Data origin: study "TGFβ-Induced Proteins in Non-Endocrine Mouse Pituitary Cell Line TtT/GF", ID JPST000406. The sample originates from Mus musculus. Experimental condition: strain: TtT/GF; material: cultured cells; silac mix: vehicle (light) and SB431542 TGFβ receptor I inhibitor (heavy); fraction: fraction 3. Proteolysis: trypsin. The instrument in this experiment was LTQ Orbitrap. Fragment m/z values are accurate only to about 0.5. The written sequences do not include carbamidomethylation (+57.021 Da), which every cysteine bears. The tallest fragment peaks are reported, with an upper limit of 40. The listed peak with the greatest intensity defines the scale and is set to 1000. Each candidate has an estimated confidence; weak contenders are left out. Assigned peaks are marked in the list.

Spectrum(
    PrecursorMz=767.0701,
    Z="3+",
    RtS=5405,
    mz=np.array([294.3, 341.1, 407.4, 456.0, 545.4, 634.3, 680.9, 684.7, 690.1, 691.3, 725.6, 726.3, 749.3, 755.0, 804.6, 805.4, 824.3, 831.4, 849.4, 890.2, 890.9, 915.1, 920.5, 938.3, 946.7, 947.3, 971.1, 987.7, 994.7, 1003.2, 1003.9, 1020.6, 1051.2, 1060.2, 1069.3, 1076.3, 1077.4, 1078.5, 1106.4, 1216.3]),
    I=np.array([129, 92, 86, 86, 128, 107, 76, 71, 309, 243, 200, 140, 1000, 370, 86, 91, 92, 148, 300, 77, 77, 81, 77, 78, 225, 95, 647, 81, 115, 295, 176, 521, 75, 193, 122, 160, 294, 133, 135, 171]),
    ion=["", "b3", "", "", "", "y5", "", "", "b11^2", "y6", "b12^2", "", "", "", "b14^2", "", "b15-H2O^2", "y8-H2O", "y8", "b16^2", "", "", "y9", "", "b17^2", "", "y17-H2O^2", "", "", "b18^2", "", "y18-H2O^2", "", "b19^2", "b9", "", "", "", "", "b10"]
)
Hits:
* IQVPNCDEIFYAGTGNLLLR(+6.02), fairly high, 90%
Chemical formula: C96[13C]6H161N27O31S; Calculated monoisotopic mass: 2298.1774 Da; Error: +4.8 ppm; Explained intensity: 51%; Bonds covered: 11 of 19; Source protein: Coatomer subunit alpha (Copa, Q8CIE6); Position in protein: 448-467; Species: Mus musculus; Measured neutral mass: 2298.188 Da; Residues whose order the peaks leave open: I1-V3, P4-I9, G13-T14